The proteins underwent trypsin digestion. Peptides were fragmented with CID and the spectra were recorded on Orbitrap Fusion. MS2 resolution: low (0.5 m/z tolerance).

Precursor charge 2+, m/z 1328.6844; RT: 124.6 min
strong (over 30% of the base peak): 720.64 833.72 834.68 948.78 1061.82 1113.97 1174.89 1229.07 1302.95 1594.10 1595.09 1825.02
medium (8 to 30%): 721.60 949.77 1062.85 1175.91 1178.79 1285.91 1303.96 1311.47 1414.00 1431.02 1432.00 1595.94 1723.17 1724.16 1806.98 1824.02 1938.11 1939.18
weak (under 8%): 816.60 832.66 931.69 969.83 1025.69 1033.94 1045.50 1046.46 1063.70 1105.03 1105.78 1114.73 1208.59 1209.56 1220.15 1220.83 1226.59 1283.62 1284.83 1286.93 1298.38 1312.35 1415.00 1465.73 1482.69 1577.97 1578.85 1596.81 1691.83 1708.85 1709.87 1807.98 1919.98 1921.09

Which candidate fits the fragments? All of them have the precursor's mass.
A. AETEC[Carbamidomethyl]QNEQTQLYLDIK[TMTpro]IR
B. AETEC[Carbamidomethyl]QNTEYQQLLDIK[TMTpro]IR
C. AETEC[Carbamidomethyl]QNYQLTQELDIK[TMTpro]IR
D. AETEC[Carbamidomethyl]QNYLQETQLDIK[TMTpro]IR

Option: B; peptide: AETEC[Carbamidomethyl]QNTEYQQLLDIK[TMTpro]IR. The b and y ion matches total 13 for A, 20 for B, 12 for C and 12 for D.

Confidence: very high
Annotation: y3 = 720.64 | y4 = 833.72 | y5 = 948.78 | y6 = 1061.82 | y7 = 1174.89 | y8 = 1302.95 | y9 = 1431.02 | y10 = 1594.10 | y11 = 1723.17 | y13 = 1938.11 | y13^2 = 969.83 | y14^2 = 1033.94 | y15^2 = 1113.97 | y17^2 = 1229.07 | b10 = 1226.59 | b12 = 1482.69 | b14 = 1708.85 | y5-17 = 931.69 | y8-17 = 1285.91 | y9-17 = 1414.00 | b9-18 = 1045.50 | b10-18 = 1208.59 | b10-17 = 1209.56 | b12-17 = 1465.73 | b13-17 = 1578.85 | b14-17 = 1691.83 | b16-17 = 1919.98 | b15 or y12 = 1824.02 | y3+i = 721.60 | y4+i = 834.68 | y5+i = 949.77 | y6+i = 1062.85 | y7+i = 1175.91 | y8-17+i = 1286.93 | y8+i = 1303.96 | y9-17+i = 1415.00 | y9+i = 1432.00 | y10+i = 1595.09 | b14+i = 1709.87 | y11+i = 1724.16 | b16-17+i = 1921.09 | y13+i = 1939.18